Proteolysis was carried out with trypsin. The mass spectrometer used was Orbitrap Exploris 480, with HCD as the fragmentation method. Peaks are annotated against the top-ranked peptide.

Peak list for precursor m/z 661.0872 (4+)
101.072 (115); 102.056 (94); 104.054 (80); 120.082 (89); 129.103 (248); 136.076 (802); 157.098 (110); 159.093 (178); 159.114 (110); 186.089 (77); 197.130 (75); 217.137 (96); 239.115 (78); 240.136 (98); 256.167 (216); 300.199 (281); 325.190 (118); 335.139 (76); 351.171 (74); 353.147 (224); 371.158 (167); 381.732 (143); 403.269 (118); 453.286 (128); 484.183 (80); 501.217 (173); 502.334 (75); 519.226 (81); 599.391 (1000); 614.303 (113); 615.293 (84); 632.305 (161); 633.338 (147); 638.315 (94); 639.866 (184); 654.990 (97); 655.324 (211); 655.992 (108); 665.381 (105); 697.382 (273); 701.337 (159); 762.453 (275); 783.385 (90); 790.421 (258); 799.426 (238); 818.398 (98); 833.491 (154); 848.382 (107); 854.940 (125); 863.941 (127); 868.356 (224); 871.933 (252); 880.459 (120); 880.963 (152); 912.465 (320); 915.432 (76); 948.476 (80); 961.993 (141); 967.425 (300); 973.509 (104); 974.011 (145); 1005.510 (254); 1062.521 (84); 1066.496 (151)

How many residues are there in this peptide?
It contains 23 residues.

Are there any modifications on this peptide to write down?
Yes. Present: oxidation on M13.

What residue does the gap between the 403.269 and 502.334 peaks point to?
The two peaks differ by 99.065; this matches valine (V), residue mass 99.068.

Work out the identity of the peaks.
a(1) 101.072 | immonium E 102.056 | immonium M 104.054 | y(1)-H2O 129.103 | immonium Y 136.076 | immonium W 159.093 | b(2) 186.089 | internal-PV 197.130 | y(5)^2+ 300.199 | internal-PVQ 325.190 | b(4)-NH3 371.158 | y(6)^2+ 381.732 | y(3) 403.269 | internal-PVQK 453.286 | b(5)-H2O 501.217 | y(4) 502.334 | b(5) 519.226 | y(5) 599.391 | b(6)-H2O 614.303 | b(6)-NH3 615.293 | b(6) 632.305 | y(12)-CH4SO^2+ 665.381 | y(12)^2+ 697.382 | b(7)-H2O 701.337 | y(6) 762.453 | y(13)^2+ 790.421 | y(7) 833.491 | b(15)^2+ 848.382 | y(14)^2+ 854.940 | y(15)-CH4SO^2+ 880.459 | y(15)-CH4SO^2+ isotope 880.963 | y(15)^2+ 912.465 | b(9)-H2O 915.432 | y(16)^2+ 961.993 | y(17)-CH4SO^2+ 973.509 | y(17)-CH4SO^2+ isotope 974.011 | y(17)^2+ 1005.510

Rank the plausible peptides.
QGTTMLSVDEWGM(ox)KDLAYPVQKK
Confidence: 99%

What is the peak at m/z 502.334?
The ion y(4) accounts for m/z 502.334: the last 4 residues (VQKK), charge 1+.

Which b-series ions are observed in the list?
b2, b5, b6 and b15.

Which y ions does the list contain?
y3, y4, y5, y6, y7, y12, y13, y14, y15, y16 and y17.

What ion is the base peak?
The peak at m/z 599.391 belongs to y(5), i.e. the last 5 residues (PVQKK), charge 1+.